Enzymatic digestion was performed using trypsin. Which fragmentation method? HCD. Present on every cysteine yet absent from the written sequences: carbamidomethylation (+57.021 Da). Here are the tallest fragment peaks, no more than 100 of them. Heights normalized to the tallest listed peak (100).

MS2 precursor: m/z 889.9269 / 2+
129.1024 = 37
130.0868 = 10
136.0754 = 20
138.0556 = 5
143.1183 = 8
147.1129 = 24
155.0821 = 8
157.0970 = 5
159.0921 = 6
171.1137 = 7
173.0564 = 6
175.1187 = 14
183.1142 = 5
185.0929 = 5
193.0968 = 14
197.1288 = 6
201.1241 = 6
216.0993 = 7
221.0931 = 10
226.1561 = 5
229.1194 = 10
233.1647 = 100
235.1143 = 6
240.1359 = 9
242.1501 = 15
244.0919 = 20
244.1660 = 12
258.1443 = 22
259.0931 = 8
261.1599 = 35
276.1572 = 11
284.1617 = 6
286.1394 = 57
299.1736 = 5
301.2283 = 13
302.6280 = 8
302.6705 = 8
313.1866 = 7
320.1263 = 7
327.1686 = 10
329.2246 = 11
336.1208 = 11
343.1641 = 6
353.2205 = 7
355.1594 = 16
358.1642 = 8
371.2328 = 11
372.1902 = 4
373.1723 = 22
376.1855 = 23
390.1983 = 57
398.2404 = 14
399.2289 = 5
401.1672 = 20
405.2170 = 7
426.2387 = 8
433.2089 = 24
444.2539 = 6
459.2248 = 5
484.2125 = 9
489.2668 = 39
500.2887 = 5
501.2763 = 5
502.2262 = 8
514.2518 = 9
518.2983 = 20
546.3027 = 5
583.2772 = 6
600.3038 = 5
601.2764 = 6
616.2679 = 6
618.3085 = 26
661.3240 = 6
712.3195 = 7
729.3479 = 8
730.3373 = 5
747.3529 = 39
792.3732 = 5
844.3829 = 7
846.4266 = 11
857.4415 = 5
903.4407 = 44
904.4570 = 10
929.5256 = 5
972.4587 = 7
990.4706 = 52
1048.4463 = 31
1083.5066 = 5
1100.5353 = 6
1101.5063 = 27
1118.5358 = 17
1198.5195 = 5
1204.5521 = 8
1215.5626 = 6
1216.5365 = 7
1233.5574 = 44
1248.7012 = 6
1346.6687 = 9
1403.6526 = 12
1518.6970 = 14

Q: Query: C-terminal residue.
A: Lysine, written K.

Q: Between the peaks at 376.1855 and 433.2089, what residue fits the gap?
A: Observed 57.0234, residue mass 57.0215, matched to glycine (G).

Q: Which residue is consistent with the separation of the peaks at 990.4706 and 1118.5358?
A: Subtraction gives 128.0652, which matches the residue mass of glutamine (Q) (128.0586).

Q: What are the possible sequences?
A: FLDGLDQSGVEEVNEK [very strong, 99%]

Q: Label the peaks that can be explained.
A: y1 at 147.11, y2 at 276.16, y3 at 390.20, y4 at 489.27, y5 at 618.31, y6 at 747.35, y7 at 846.43, y8 at 903.44, y9 at 990.47, y10 at 1118.54, y11 at 1233.56, y13 at 1403.65, y14 at 1518.70, b2 at 261.16, b3 at 376.19, b4 at 433.21, b6 at 661.32, y1-H2O at 129.10, y1-NH3 at 130.09, y2-H2O at 258.14, y3-H2O at 372.19, y3-NH3 at 373.17, y5-H2O at 600.30, y5-NH3 at 601.28, y6-H2O at 729.35, y6-NH3 at 730.34, y9-H2O at 972.46, y10-H2O at 1100.54, y10-NH3 at 1101.51, y11-H2O at 1215.56, y11-NH3 at 1216.54, a2 at 233.16, internal GL-CO at 143.12, internal GV at 157.10, internal GL at 171.11, internal DG at 173.06, internal LD-CO at 201.12, internal QS at 216.10, internal LD at 229.12, internal DQ at 244.09, internal EE at 259.09, internal LDG at 286.14, internal EVN at 343.16, internal VEE at 358.16, internal DGLD at 401.17

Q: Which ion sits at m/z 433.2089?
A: m/z 433.2089 = b4; the first 4 residues (FLDG), charge 1+.